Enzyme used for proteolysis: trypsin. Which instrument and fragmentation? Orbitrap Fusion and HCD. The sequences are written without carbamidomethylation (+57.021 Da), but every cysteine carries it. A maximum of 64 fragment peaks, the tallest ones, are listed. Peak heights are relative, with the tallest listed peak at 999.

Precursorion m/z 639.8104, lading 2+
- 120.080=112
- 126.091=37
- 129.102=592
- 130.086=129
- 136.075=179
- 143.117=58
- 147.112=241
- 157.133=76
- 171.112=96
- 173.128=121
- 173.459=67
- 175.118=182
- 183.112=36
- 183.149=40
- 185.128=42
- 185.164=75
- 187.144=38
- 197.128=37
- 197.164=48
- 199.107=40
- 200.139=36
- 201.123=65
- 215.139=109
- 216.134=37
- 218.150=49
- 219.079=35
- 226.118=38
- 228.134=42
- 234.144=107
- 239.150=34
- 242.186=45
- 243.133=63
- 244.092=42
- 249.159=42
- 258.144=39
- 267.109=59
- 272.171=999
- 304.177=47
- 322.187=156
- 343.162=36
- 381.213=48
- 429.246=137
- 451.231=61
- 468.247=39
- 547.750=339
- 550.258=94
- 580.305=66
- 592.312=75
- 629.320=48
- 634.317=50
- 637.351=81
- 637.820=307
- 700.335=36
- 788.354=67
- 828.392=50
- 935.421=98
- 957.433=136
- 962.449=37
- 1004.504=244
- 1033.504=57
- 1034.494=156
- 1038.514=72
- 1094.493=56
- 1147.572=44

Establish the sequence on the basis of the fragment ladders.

Precursor at m/z 639.8104 and 2+, hence neutral mass 1277.606 Da.

y ladder as read from the C-terminus, with water plus a proton (19.018) as the base:
y1 147.112: +128.094 = K
y2 234.144: +87.032 = S
y3 381.213: +147.069 = F
y4 468.247: +87.034 = S
y6 700.335: +232.088 = maybe M + T; order not shown
y7 828.392: +128.057 = Q
y8 957.433: +129.041 = E
y9 1094.493: +137.060 = H
Gap between the last y ion and the whole peptide (MH+): 184.12 = maybe A + L/I; order not shown

Take a proton (1.007) as the start and read the b series from the N-terminus:
b2 185.128: +184.121 = maybe A + L/I; order not shown
b3 322.187: +137.059 = H
b4 451.231: +129.044 = E

What the steps support is <184.121>HEQ<232.088>SFSK; they leave the rest open.

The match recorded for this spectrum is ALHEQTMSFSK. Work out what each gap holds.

Gap 184.121 -> AL (184.121)
Gap 232.088 -> TM (232.088)
Total: 1277.607 Da calculated, 1277.606 Da from the precursor.

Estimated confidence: 99%
Annotated peaks: 120.08 = immonium F | 129.10 = y1-H2O | 130.09 = y1-NH3 | 147.11 = y1 | 157.13 = a2 | 185.13 = b2 | 216.13 = y2-H2O | 234.14 = y2 | 304.18 = b3-H2O | 322.19 = b3 | 381.21 = y3 | 451.23 = b4 | 468.25 = y4 | 547.75 = y9++ | 700.34 = y6 | 828.39 = y7 | 957.43 = y8 | 1094.49 = y9
Probable co-eluting peptide: KIVFTEGNDPR (2+), giving 175.12 = y1 | 242.19 = b2 | 272.17 = y2 | 788.35 = y7 | 935.42 = y8 | 1004.50 = b9 | 1034.49 = y9 | 1147.57 = y10